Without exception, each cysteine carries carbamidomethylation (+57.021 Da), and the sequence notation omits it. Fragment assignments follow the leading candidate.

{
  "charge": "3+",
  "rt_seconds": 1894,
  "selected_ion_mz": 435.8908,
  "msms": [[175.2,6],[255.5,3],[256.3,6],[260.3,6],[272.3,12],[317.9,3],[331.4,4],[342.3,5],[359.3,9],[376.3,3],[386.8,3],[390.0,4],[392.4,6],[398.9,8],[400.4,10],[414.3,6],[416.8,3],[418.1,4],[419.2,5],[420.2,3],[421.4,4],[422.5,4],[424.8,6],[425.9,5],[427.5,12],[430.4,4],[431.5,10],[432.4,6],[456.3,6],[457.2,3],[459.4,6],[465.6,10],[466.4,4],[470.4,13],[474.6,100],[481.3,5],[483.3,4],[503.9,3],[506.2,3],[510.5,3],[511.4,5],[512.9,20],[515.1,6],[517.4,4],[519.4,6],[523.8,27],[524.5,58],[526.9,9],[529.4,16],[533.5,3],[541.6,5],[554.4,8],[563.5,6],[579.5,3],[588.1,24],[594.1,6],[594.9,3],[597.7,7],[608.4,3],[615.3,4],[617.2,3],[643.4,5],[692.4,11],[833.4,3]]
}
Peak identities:
y1	175.2
b2	260.3
b5^2	272.3
b3	359.3
b4	456.3
y8^2	474.6
y9^2	523.8
y4-H2O	529.4
y10^2	588.1
Likeliest peptide: MKVPSESSRER (firm, 99%)
Chemical formula: C52H92N18O19S
Calculated mass: 1304.6507 Da
Precursor mass error: -0.1 ppm
Explained intensity: 36%
Backbone bonds with an ion: 6 of 10
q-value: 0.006
Order not shown by the fragments: E6-E10

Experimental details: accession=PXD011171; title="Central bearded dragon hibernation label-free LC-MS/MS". Species of origin: Pogona vitticeps. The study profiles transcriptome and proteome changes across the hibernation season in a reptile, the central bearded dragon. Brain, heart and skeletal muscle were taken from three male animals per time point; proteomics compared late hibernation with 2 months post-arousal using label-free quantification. For digestion, trypsin was used. Instrument of acquisition: Orbitrap Fusion Lumos. MS2 resolution: low (0.5 m/z tolerance).